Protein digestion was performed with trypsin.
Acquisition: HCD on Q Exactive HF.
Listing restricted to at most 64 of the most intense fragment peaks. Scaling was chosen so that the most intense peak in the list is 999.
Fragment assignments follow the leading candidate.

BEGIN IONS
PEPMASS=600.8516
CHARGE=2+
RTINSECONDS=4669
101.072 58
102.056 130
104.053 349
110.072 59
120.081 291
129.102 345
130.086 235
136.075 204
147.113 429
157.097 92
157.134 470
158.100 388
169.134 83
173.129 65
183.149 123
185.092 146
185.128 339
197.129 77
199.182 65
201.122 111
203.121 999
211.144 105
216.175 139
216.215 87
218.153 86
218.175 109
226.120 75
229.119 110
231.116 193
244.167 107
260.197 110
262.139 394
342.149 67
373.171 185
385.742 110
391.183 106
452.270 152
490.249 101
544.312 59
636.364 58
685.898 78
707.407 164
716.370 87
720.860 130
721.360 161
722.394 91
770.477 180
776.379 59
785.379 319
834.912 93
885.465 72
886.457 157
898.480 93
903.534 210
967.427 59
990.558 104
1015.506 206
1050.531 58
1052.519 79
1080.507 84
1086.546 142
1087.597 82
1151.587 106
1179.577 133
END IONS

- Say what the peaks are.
  - 147.113: y_1 +K
- 260.197: y_2 +L
- 707.407: y_6
- 903.534: y_8 +PV
- 452.270: y_8 2+
- 990.558: y_9 +S
- 1087.597: y_10 +P
- 544.312: y_10 2+
- 211.144: b_2 +LP
- 129.102: y_1-H2O
- 130.086: y_1-NH3
- 183.149: a_2
- 101.072: imm. Q
- 120.081: imm. F

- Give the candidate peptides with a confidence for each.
  LPSPVFAQTLK (prob. 99%)

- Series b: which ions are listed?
  b2.

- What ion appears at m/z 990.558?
  The peak at m/z 990.558 is the ion y_9, which here means the last 9 residues (SPVFAQTLK), charge 1+.